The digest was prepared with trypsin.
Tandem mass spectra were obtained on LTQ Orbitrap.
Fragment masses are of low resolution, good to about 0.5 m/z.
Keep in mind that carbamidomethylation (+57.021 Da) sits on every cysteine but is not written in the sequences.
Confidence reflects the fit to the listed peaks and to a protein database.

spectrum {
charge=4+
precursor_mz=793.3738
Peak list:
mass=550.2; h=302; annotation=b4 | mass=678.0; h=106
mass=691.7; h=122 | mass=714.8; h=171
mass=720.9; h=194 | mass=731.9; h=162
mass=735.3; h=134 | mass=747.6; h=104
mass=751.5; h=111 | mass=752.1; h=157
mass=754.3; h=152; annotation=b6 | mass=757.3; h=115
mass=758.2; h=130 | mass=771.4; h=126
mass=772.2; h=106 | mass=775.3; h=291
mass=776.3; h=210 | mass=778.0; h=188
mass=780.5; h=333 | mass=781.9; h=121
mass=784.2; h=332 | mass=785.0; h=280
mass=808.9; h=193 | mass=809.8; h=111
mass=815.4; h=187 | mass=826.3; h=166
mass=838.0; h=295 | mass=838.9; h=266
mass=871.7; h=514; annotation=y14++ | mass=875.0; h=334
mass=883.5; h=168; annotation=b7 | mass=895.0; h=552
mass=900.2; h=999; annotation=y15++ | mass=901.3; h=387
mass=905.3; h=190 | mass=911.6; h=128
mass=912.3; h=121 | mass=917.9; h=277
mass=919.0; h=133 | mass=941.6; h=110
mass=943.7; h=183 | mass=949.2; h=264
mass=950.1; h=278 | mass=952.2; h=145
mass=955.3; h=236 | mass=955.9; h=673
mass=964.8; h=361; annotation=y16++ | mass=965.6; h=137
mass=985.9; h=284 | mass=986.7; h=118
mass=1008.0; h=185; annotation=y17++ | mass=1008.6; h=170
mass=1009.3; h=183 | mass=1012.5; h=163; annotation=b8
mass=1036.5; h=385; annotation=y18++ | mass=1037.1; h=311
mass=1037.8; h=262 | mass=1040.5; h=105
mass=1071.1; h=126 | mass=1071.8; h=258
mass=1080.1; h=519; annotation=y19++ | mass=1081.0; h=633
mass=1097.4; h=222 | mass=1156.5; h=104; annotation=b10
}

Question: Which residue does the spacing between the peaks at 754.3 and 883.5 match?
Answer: The gap is 129.2, which matches glutamate (E), residue mass 129.0.

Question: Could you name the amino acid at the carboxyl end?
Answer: The residue is lysine (K).

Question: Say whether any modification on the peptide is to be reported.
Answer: Yes, record oxidation on M6.

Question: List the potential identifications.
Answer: FCLEGM[+15.9949]EESGSEGLDELIFAQKDKFFK [0.99]

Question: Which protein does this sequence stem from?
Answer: Cytosolic non-specific dipeptidase (Cndp2, Q9D1A2), residues 160 to 186.

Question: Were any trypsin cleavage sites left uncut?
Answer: No cut occurred after K22 and K24, so the count is 2.

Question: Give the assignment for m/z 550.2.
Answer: The ion observed at m/z 550.2 is b4. It represents the first 4 residues (FCLE), charge 1+.

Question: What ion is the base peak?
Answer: You are looking at y15++ at m/z 900.2, which corresponds to the last 15 residues (GLDELIFAQKDKFFK), charge 2+.